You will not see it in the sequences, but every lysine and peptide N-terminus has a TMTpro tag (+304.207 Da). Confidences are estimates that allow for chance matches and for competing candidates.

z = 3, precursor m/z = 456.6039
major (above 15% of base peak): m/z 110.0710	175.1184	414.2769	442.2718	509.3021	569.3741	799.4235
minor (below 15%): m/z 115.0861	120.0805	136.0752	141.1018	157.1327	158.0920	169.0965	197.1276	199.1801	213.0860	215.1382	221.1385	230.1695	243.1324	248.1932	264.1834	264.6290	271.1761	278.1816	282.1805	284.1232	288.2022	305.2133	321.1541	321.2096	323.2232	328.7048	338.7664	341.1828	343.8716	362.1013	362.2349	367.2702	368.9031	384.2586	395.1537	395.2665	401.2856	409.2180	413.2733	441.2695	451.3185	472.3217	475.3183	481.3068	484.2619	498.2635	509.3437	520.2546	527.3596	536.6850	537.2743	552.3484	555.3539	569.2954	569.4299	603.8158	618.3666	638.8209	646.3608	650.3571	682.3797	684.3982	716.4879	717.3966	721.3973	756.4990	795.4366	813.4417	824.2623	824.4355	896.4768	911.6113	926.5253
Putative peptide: HIEDPALIR
Confidence in the match: 0.99
Competing matches: none in contention
Modifications: only the fixed ones | Molecular formula: C55[13C]7H103N15[15N]2O17 | Theoretical neutral mass: 1366.7893 Da | Precursor error: +0.4 ppm | Matched intensity: 77% | Bond coverage: 8 of 8 | Organism: Mus musculus | Cleavage: one end was not made by the enzyme
Explained peaks: b1 442.2718 | y5 569.3741 | a1 414.2769 | imm H 110.0710 | y1 175.1184 | b4 799.4235 | b3 684.3982 | y4 472.3217 | y7 813.4417 | intact tag 305.2133 | PAL internal 282.1805 | y3 401.2856 | PA internal 169.0965 | y5-NH3 552.3484 | b2 555.3539 | b2²⁺ 278.1816 | y2 288.2022 | y2-NH3 271.1761 | y3-NH3 384.2586 | y1-NH3 158.0920 | y8 926.5253 | b5 896.4768 | IE-CO internal 215.1382 | DPA internal 284.1232 | PA-CO internal 141.1018 | IE internal 243.1324 | y7-H2O 795.4366 | PALI internal 395.2665 | b6²⁺ 484.2619 | a2 527.3596 | DP internal 213.0860

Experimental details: Species sampled: Mus musculus. Recorded for this sample: strain: C57BL/6J; genotype: wild type; mixed in run: ages 6, 15, 24 and 30 months. The proteins underwent trypsin digestion. Run on Orbitrap Fusion Lumos.